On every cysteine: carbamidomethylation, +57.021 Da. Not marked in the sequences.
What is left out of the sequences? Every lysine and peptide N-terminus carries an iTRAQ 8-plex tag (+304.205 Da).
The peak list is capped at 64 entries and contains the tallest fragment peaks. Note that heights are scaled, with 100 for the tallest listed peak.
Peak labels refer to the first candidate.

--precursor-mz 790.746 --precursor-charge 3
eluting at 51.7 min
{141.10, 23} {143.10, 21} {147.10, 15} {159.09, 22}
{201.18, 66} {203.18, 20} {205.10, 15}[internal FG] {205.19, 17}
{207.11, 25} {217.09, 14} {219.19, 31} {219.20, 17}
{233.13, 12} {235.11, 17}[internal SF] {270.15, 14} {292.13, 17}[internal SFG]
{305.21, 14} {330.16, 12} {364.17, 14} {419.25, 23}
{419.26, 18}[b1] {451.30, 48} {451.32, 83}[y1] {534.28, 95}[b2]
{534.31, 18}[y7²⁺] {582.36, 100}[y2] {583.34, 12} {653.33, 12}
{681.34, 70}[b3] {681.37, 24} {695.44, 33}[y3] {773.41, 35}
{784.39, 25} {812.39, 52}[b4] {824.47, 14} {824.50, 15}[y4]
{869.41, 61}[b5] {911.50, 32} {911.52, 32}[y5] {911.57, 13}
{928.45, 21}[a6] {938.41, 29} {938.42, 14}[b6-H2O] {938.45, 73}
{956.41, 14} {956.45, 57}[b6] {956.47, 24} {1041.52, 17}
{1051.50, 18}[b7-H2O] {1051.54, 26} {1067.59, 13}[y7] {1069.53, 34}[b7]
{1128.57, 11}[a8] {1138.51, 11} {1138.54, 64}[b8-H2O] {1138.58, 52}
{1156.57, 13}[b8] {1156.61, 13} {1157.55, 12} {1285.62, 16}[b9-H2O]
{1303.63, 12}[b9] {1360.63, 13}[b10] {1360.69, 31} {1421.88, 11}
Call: NDFMGSLSFGVSELMK - secure, 99%
PTMs: only the fixed ones
Molecular formula: C91[13C]14H168N24[15N]2O31S2
Theoretical neutral mass: 2369.2221 Da

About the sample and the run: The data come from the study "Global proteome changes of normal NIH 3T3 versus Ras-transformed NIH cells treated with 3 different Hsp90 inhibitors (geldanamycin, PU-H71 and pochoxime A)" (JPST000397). The biological source of the sample is Mus musculus. The sample: material: cultured fibroblast cells; time: 24 h treatment; medium: DMEM with 10% fetal bovine serum; mixed in run: normal NIH-3T3 and Ras-transformed NIH-3T3 cells treated with vehicle (DMSO), geldanamycin, PU-H71 or pochoxime A. Digestion of the proteins employed trypsin. Instrument = TripleTOF 5600.